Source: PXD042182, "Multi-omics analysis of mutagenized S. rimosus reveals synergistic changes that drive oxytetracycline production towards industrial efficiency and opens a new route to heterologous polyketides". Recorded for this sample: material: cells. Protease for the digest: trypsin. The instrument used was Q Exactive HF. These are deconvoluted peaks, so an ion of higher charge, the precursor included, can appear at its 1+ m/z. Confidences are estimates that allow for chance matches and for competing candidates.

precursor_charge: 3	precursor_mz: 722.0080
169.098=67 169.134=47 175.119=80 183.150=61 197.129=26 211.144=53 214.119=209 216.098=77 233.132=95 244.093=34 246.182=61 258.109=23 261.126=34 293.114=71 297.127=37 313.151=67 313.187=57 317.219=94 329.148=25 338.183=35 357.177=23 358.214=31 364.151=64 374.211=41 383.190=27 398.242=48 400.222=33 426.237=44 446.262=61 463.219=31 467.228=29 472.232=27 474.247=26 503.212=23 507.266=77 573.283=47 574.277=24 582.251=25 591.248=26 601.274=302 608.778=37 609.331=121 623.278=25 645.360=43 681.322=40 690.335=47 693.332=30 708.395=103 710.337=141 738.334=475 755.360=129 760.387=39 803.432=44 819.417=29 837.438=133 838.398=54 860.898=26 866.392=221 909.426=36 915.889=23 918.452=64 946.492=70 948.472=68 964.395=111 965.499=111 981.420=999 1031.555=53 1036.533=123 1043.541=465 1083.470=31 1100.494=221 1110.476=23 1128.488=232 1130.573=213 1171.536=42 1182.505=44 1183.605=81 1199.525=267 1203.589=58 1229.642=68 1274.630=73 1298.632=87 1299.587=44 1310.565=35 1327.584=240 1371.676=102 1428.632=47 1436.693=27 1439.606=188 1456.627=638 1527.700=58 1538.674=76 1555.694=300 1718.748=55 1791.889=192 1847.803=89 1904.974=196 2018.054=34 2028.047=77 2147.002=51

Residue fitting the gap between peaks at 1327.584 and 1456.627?
gap=129.043; residue=glutamate (E); residue mass=129.043

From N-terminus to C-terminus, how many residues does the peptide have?
Length: 17 residues.

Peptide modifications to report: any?
No reportable modification.

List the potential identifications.
REWEHQDFAQEVYEAVK [0.99]

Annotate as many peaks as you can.
y2: 246.182
y3: 317.219
y4: 446.262
y5: 609.331
y6: 708.395
y7: 837.438
y8: 965.499
y9: 1036.533
y10: 1183.605
y11: 1298.632
b3: 472.232
b4: 601.274
b5: 738.334
b6: 866.392
b7: 981.420
b8: 1128.488
b9: 1199.525
b10: 1327.584
b11: 1456.627
b12: 1555.694
b13: 1718.748
b14: 1847.803
y8-NH3: 948.472
y8-H2O(2+): 474.247
b7-NH3: 964.395
b8-H2O: 1110.476
b9-NH3: 1182.505
b10-NH3: 1310.565
b11-NH3: 1439.606
b12-NH3: 1538.674
b14-NH3(2+): 915.889
a4: 573.283
a5: 710.337
a6: 838.398
a8: 1100.494
a9: 1171.536
a10: 1299.587
a11: 1428.632
a12: 1527.700
QD-CO internal: 216.098
QD internal: 244.093
QE internal: 258.109
YE internal: 293.114
AQE internal: 329.148
QEV internal: 357.177
YEA internal: 364.151
VYEA internal: 463.219

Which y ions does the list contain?
y2, y3, y4, y5, y6, y7, y8, y9, y10 and y11.

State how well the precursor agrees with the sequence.
Using the theoretical m/z of 722.0080, one obtains an error of 0.0 ppm.

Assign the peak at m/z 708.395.
Peak at m/z 708.395, assigned y6: the last 6 residues (VYEAVK), charge 1+.

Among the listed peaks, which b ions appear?
b3, b4, b5, b6, b7, b8, b9, b10, b11, b12, b13 and b14.